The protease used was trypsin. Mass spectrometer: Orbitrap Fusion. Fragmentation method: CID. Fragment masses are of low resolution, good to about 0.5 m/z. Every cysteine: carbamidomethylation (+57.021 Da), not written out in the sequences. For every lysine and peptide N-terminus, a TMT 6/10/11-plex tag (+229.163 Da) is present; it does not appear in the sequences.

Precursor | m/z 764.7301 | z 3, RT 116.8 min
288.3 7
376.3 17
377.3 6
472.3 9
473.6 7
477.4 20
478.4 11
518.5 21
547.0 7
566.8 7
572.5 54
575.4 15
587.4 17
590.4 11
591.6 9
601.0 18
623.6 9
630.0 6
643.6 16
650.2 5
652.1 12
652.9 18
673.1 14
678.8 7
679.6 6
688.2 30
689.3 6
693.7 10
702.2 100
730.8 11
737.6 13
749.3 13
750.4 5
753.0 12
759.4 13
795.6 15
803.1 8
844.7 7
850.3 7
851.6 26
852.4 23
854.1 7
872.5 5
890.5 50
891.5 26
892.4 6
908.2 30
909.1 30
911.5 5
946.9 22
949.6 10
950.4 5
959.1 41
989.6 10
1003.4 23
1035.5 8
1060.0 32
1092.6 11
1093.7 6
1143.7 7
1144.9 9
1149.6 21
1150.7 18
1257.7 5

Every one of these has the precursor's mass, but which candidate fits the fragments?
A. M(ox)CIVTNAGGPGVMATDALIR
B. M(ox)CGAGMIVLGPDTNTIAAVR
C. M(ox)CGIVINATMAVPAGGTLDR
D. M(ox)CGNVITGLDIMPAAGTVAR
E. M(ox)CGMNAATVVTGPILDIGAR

Option A, M(ox)CIVTNAGGPGVMATDALIR. In terms of matched b and y ions, the counts are 18 for A, 3 for B, 5 for C, 2 for D and 4 for E.

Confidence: 99%
Annotation: y2 at 288.3, y4 at 472.3, b7^2 at 518.5, y11^2 at 572.5, b9^2 at 575.4, y5 at 587.4, y12^2 at 601.0, b11-H2O^2 at 643.6, b3 at 650.2, y6 at 688.2, y6 13C at 689.3, b12^2 at 702.2, b4 at 749.3, b4 13C at 750.4, y7 at 759.4, b14^2 at 803.1, b5 at 850.3, y8-H2O at 872.5, y8 at 890.5, y8 13C at 891.5, b17^2 at 946.9, y19-H2O^2 at 949.6, y9 at 989.6, b18^2 at 1003.4, b7 at 1035.5, b19^2 at 1060.0, b8 at 1092.6, b8 13C at 1093.7, y11 at 1143.7, b9 at 1149.6, b9 13C at 1150.7, y13 at 1257.7